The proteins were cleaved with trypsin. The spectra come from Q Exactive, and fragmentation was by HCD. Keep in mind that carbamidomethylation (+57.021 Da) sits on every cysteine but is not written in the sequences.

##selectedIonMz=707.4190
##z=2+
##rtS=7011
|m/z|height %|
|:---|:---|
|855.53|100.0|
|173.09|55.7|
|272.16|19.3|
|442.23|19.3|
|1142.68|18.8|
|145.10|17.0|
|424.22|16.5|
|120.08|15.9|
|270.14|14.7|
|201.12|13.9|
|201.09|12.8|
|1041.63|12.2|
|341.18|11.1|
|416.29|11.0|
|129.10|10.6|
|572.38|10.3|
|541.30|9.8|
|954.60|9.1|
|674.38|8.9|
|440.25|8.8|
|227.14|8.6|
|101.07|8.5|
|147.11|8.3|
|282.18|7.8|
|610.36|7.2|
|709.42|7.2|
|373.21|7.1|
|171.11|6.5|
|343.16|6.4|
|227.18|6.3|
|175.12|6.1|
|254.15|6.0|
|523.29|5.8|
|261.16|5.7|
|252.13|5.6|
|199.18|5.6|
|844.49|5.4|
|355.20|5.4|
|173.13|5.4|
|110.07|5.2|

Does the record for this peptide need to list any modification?
The answer is no.

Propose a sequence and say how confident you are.
TAVTSVPSVGVGLVK [almost certain, 99%]

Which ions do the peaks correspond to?
- y(1) +K, 147.11
- y(4) +GLV, 416.29
- y(6) +GV, 572.38
- y(9) +PSV, 855.53
- y(10) +V, 954.60
- y(11) +S, 1041.63
- y(12) +T, 1142.68
- b(2) +TA, 173.09
- b(3) +V, 272.16
- b(4) +T, 373.21
- y(1)-H2O, 129.10
- b(3)-H2O, 254.15
- b(4)-H2O, 355.20
- b(5)-H2O, 442.23
- b(6)-H2O, 541.30
- a(2), 145.10
- int AV, 171.11
- int VT-CO, 173.13
- int VT, 201.12
- int PSVG, 341.18
- int PSVGV, 440.25